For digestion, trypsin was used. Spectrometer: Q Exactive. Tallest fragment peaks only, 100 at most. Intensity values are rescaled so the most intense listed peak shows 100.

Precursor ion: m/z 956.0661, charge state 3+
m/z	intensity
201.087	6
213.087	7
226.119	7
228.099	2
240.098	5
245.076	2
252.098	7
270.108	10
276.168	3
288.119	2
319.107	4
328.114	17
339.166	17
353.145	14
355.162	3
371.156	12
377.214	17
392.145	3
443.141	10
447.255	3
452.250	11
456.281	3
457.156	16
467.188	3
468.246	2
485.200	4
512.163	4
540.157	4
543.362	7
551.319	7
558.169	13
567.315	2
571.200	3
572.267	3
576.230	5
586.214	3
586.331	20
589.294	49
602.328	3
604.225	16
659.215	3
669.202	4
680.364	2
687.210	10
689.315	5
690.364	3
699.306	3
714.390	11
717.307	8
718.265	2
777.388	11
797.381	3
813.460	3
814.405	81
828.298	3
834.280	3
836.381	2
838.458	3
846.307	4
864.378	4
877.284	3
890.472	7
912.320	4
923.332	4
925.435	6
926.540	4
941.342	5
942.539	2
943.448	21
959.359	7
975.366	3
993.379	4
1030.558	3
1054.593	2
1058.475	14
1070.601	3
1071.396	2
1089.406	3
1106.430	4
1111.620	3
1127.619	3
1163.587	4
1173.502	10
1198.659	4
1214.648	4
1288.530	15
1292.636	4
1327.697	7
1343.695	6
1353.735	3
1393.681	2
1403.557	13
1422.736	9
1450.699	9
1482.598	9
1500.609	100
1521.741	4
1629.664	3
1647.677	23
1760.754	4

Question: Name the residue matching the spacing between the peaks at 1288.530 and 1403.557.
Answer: Here the gap is 115.027, a match for aspartate (D) with its residue mass of 115.027.

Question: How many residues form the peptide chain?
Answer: Length: 25 residues.

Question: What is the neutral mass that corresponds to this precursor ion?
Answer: The expression (m/z − 1.00728) × 3 evaluates to 2865.176 Da.

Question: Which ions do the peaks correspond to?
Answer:
* 276.168 = y2 +TR
* 377.214 = y3 +T
* 589.294 = y5 +PD
* 814.405 = y7 +PQ
* 943.448 = y8 +E
* 1058.475 = y9 +D
* 1173.502 = y10 +D
* 1288.530 = y11 +D
* 1403.557 = y12 +D
* 1500.609 = y13 +P
* 1647.677 = y14 +F
* 1760.754 = y15 +L
* 201.087 = b2 +[Acetyl]-AS
* 288.119 = b3 +S
* 959.359 = b9
* 1106.430 = b10 +F
* 572.267 = y5-NH3
* 797.381 = y7-NH3
* 925.435 = y8-H2O
* 1482.598 = y13-H2O
* 1629.664 = y14-H2O
* 270.108 = b3-H2O
* 371.156 = b4-H2O
* 485.200 = b5-H2O
* 941.342 = b9-H2O
* 1089.406 = b10-NH3
* 213.087 = internal-PD
* 226.119 = internal-PQ
* 245.076 = internal-DE
* 328.114 = internal-PDD
* 355.162 = internal-EPQ
* 392.145 = internal-DEF
* 443.141 = internal-PDDD
* 457.156 = internal-PDDE
* 558.169 = internal-PDDDD
* 604.225 = internal-PDDEF
* 687.210 = internal-PDDDDE
* 717.307 = internal-PDDEFL

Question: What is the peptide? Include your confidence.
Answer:
1) [Acetyl]-ASSTNPDDEFLFPDDDDEPQPDTTR [confident, 99%]